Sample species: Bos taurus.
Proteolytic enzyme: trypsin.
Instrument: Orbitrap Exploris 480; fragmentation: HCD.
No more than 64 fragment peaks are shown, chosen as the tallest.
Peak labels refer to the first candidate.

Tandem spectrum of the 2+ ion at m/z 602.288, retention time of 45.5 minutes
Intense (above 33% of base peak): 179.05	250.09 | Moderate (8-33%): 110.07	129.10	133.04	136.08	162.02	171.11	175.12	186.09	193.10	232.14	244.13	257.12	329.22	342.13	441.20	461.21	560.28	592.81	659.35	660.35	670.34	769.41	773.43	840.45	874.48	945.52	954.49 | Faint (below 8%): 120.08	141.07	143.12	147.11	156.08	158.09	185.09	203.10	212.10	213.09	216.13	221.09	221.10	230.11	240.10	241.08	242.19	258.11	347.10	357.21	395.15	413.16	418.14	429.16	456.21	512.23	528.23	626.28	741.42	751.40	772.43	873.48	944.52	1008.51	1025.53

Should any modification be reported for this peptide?
Yes, the peptide is modified: carbamidomethylation on C11.

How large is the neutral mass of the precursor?
It is 1202.561 Da, since (m/z − 1.00728) × 2 gives that value.

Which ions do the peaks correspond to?
133.04 (imm(C(cam))), 179.05 (y1), 242.19 (b2), 250.09 (y2), 257.12 (internal ANA), 329.22 (b3), 342.13 (internal PED), 347.10 (y3-NH3), 418.14 (y4-NH3), 429.16 (internal SPED), 441.20 (internal PEDV), 512.23 (internal PEDVA), 626.28 (internal PEDVAN), 670.34 (b6), 741.42 (a7), 751.40 (b7-H2O), 769.41 (b7), 840.45 (b8), 954.49 (b9), 1008.51 (b10-NH3), 1025.53 (b10)

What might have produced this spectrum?
- KLSPEDVANAC(cam)	secure

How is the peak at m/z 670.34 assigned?
The signal at m/z 670.34 corresponds to b6, namely the first 6 residues (KLSPED), charge 1+.

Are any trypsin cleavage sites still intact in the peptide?
missed=1; after K1.

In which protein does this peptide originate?
Rod cGMP-specific 3',5'-cyclic phosphodiesterase subunit beta (PDE6B, P23439), residues 26 to 36.